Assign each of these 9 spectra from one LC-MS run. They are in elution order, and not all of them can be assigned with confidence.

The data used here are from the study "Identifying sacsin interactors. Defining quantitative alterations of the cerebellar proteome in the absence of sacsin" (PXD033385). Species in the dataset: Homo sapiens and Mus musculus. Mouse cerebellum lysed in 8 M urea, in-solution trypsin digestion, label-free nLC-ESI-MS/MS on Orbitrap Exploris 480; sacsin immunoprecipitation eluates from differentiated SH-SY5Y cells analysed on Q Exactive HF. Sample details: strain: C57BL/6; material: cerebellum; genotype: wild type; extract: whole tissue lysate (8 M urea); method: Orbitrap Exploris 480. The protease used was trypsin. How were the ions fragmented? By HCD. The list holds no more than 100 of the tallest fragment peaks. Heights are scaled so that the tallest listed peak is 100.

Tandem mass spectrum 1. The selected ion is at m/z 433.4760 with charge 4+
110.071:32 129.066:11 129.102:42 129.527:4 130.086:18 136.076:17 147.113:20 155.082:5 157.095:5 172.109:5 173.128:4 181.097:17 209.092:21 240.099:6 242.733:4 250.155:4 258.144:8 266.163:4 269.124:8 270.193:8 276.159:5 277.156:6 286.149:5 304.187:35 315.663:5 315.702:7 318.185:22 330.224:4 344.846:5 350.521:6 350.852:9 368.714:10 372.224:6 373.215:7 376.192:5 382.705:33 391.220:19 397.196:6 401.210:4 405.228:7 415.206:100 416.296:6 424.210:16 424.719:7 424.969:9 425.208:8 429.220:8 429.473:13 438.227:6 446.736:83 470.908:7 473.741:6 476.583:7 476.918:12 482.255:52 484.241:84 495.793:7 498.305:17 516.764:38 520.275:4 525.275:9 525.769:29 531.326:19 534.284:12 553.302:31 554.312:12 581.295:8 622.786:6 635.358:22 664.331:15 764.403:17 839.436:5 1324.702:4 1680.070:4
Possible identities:
* LRVEHEQASQPT(-h2o)PEK: highly likely
Measured neutral mass: 1729.875 Da
Marked peaks: 484.241 y9 2+ | 446.736 b7 2+ | 482.255 b8 2+ | 129.102 y1-H2O | 516.764 b9-H2O 2+ | 382.705 b6 2+ | 110.071 imm. H | 553.302 y5 | 525.769 b9 2+ | 318.185 b5 2+ | 635.358 b5 | 147.113 y1 | 130.086 y1-NH3 | 498.305 b4 | 764.403 b6 | 181.097 int. PT(-h2o) | 664.331 y6-NH3 | 429.473 parent-NH3 4+ iso1 | 350.852 b9 3+ | 258.144 y2-H2O | 429.220 parent-NH3 4+ | 581.295 b10-NH3 2+ | 270.193 b2 | 373.215 y3 | 438.227 y4-H2O | 277.156 y5 2+ | 473.741 b8-NH3 2+ | 376.192 y7-NH3 2+ | 276.159 y2 | 839.436 y8

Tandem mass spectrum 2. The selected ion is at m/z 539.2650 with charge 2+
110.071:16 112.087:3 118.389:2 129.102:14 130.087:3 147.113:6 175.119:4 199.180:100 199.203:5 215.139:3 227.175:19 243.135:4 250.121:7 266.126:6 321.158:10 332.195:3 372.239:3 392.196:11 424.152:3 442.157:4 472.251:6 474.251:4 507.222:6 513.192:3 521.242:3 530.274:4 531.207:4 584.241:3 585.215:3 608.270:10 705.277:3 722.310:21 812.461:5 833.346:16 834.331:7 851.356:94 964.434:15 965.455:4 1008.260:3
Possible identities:
* LIENTDAACK: almost certain
Measured neutral mass: 1076.515 Da
Marked peaks: 199.180 a2 | 851.356 y8 | 722.310 y7 | 227.175 b2 | 833.346 y8-H2O | 964.434 y9 | 129.102 y1-H2O | 392.196 y4 | 608.270 y6 | 321.158 y3 | 834.331 y8-NH3 | 250.121 y2 | 507.222 y5 | 147.113 y1 | 243.135 int. IE | 130.087 y1-NH3 | 215.139 int. IE-CO

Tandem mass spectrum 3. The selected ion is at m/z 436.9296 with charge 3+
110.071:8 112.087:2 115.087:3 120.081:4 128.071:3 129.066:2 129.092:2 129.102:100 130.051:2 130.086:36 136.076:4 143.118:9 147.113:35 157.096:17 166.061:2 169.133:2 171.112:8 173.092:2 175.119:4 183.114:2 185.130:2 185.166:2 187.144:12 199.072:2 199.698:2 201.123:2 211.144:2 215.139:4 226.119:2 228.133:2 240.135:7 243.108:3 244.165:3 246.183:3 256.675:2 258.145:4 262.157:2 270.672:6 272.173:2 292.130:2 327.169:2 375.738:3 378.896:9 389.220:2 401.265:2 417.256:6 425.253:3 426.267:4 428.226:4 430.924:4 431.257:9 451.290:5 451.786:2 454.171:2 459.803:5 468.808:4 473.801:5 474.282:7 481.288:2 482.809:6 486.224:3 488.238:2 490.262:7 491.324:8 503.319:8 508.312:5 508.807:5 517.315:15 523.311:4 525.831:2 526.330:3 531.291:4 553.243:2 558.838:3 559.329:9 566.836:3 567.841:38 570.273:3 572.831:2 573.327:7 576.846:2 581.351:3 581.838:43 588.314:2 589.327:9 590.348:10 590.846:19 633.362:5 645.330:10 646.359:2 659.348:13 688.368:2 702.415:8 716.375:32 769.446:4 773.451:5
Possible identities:
* RLNRPLTLSE(-h2o)K: about even
* RLNRPLTLS(-h2o)EK: less likely
* RLNRPLT(-h2o)LSEK: less likely
The fragments leave the site open.
Measured neutral mass: 1307.767 Da
Marked peaks (top candidate): 129.102 y1-H2O | 581.838 b10 2+ | 567.841 y10-H2O 2+ | 130.086 y1-NH3 | 147.113 y1 | 517.315 b9-H2O 2+ | 431.257 parent-NH3 3+ | 240.135 y2-H2O | 573.327 b10-NH3 2+ | 270.672 b4 2+ | 417.256 b7-H2O 2+ | 482.809 b8 2+ | 473.801 b8-H2O 2+ | 430.924 parent-H2O 3+ | 426.267 b7 2+ | 523.311 b4-NH3 | 769.446 y7 | 258.145 y2 | 375.738 b6 2+ | 262.157 b4-NH3 2+ | 572.831 b10-H2O 2+ | 576.846 y10 2+ | 112.087 imm. R-NH3 | 481.288 int. LNRP | 173.092 y3 2+ | 327.169 y3-H2O

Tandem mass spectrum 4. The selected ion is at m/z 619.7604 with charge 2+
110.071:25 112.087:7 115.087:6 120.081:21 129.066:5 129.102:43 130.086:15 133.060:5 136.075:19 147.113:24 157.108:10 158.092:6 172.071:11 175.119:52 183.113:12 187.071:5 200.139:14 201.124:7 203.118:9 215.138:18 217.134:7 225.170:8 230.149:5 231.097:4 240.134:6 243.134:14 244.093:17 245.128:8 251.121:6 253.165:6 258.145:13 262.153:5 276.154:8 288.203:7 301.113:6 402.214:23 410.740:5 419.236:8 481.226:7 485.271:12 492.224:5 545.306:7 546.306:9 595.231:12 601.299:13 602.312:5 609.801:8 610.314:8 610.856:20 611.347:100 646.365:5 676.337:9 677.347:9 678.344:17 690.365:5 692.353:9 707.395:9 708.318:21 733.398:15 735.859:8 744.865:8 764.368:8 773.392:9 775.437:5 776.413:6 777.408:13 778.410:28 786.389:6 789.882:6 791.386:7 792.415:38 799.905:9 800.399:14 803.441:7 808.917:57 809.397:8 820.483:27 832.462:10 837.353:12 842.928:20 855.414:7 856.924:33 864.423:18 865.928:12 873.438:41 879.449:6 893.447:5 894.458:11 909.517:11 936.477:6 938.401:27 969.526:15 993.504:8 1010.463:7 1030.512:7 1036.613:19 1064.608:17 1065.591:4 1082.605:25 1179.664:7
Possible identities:
* NGETELCMEGR: highly likely
Measured neutral mass: 1237.506 Da
Marked peaks: 175.119 y1 | 938.401 y8 | 708.318 y6 | 837.353 y7 | 595.231 y5 | 172.071 b2 | 157.108 y1-H2O | 112.087 imm. R-NH3 | 301.113 b3 | 158.092 y1-NH3 | 492.224 y4

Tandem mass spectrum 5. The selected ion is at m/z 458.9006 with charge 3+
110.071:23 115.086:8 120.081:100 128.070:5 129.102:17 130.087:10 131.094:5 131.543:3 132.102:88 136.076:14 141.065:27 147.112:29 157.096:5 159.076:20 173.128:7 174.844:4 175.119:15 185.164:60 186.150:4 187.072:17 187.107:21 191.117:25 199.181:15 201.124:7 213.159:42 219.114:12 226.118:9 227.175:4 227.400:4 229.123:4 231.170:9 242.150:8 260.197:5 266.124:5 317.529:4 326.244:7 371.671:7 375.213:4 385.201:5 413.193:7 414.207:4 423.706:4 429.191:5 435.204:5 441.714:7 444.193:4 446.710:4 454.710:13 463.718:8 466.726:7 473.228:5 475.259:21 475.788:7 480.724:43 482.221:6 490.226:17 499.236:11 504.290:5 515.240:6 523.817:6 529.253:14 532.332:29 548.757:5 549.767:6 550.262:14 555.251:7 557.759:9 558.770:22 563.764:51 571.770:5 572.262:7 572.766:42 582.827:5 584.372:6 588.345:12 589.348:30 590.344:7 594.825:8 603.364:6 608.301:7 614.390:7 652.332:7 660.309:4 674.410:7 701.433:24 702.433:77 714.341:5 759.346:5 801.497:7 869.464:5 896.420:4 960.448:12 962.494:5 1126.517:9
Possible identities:
* FAGH(ox)NFRNPSVL: about even
Measured neutral mass: 1373.680 Da
Marked peaks: 120.081 imm. F | 132.102 y1 | 563.764 b10-H2O 2+ | 480.724 b8 2+ | 213.159 y2-H2O | 572.766 b10 2+ | 191.117 a2 | 110.071 imm. H | 529.253 b9 2+ | 219.114 b2 | 960.448 b8 | 1126.517 b10-H2O | 231.170 y2 | 429.191 b4 | 423.706 b7 2+

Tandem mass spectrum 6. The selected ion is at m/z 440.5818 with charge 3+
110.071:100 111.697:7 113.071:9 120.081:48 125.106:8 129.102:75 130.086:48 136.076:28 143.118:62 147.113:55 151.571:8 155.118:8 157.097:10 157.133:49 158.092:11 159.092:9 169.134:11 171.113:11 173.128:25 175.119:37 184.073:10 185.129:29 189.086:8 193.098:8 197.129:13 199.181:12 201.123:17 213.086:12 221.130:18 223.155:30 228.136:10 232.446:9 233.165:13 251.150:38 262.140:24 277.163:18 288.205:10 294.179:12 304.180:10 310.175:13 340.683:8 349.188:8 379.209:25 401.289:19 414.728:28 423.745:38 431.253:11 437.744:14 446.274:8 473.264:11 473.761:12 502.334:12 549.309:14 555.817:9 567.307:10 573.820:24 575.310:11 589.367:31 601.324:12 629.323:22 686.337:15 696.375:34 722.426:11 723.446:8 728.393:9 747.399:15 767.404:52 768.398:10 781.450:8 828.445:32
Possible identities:
* HLAGLGLT(-h2o)EAIDK: highly likely
Measured neutral mass: 1318.724 Da
Marked peaks: 110.071 imm. H | 129.102 y1-H2O | 147.113 y1 | 130.086 y1-NH3 | 251.150 b2 | 828.445 y8 | 223.155 a2 | 414.728 y8 2+ | 379.209 b4 | 262.140 y2 | 437.744 b9 2+ | 549.309 b6 | 575.310 y5 | 473.264 b10 2+ | 228.136 int. GLG | 304.180 b3-H2O

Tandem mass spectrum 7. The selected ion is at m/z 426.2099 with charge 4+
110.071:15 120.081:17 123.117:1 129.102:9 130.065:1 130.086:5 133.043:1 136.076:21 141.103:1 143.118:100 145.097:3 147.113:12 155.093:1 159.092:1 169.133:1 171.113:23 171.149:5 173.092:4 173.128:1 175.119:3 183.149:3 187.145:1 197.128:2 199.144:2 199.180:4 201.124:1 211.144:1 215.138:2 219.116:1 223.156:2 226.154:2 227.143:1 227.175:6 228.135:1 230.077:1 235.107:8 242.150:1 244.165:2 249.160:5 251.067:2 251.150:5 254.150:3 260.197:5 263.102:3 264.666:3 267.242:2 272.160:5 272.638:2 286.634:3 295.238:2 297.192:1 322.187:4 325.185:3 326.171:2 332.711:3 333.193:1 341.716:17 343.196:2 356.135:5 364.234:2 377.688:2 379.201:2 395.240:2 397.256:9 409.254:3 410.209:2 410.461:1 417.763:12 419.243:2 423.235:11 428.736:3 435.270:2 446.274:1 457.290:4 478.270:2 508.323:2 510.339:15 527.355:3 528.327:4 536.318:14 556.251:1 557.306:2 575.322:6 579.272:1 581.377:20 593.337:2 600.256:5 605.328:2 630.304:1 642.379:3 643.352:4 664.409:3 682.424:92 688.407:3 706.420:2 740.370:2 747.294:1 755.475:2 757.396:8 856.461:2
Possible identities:
* HW(diox)PFM(ox)VVNDAGRPK: more likely than not
Measured neutral mass: 1700.810 Da
Marked peaks: 120.081 imm. F | 110.071 imm. H | 147.113 y1 | 129.102 y1-H2O | 757.396 y7 | 130.086 y1-NH3 | 356.135 b2 | 600.256 b4 | 528.327 y5 | 457.290 y4 | 643.352 y6 | 428.736 y8 2+ | 264.666 y5 2+ | 379.201 y7 2+ | 478.270 y9 2+ | 740.370 y7-NH3 | 410.209 parent-CH4SO 4+ | 856.461 y8 | 244.165 y2 | 226.154 y2-H2O | 159.092 imm. W | 747.294 b5 | 410.461 parent-CH4SO 4+ iso1

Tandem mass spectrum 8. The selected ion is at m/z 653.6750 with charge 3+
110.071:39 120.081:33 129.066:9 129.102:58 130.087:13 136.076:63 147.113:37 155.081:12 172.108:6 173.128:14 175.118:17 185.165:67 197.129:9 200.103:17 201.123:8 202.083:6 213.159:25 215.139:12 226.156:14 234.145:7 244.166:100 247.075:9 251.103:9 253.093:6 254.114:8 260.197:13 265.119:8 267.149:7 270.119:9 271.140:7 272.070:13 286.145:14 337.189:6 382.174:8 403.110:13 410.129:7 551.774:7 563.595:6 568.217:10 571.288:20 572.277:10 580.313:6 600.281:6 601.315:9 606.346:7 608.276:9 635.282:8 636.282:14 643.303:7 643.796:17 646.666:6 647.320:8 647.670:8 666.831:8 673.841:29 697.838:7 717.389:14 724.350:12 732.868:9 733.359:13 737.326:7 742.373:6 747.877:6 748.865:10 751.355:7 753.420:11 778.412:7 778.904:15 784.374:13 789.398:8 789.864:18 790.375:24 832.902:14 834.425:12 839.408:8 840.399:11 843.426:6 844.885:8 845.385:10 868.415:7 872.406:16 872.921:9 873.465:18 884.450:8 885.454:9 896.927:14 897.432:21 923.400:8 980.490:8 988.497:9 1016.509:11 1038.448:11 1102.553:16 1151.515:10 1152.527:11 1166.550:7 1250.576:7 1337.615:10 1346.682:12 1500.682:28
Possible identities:
* LVYSVLDGEHHFTVDPK with an M+3 precursor: more likely than not
Measured neutral mass: 1958.003 Da (M+3 peak)
Marked peaks: 244.166 y2 | 185.165 a2 | 136.076 imm. Y | 129.102 y1-H2O | 110.071 imm. H | 147.113 y1 | 120.081 imm. F | 213.159 b2 | 872.406 y15 2+ | 226.156 y2-H2O | 130.087 y1-NH3 | 980.490 y8 | 1166.550 y10 | 697.838 y12 2+ | 843.426 y7 | 646.666 parent-H2O 3+

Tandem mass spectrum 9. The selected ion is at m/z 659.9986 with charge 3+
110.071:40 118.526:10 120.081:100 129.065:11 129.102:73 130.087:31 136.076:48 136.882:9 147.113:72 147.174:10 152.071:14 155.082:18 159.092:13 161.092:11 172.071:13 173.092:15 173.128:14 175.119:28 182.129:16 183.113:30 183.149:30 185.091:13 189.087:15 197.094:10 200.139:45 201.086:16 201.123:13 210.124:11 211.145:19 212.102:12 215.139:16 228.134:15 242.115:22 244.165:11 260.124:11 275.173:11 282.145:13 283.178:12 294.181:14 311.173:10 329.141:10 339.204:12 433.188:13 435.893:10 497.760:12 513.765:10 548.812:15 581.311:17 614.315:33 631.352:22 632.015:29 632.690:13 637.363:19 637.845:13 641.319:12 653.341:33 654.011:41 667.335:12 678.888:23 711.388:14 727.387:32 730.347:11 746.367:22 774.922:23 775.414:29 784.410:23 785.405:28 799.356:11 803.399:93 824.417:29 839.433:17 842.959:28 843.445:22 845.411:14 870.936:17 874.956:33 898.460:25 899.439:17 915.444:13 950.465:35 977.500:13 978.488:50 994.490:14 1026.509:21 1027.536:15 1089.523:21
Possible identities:
* YRFFLGNQFGDSQQLR with an M+2 precursor: almost certain
Measured neutral mass: 1976.974 Da (M+2 peak)
Marked peaks: 120.081 imm. F | 803.399 y7 | 136.076 imm. Y | 950.465 y8 | 614.315 b4 | 727.387 b5 | 175.119 y1 | 785.405 y7-H2O | 898.460 b7 | 784.410 b6 | 631.352 y5 | 746.367 y6 | 1026.509 b8 | 513.765 b8 2+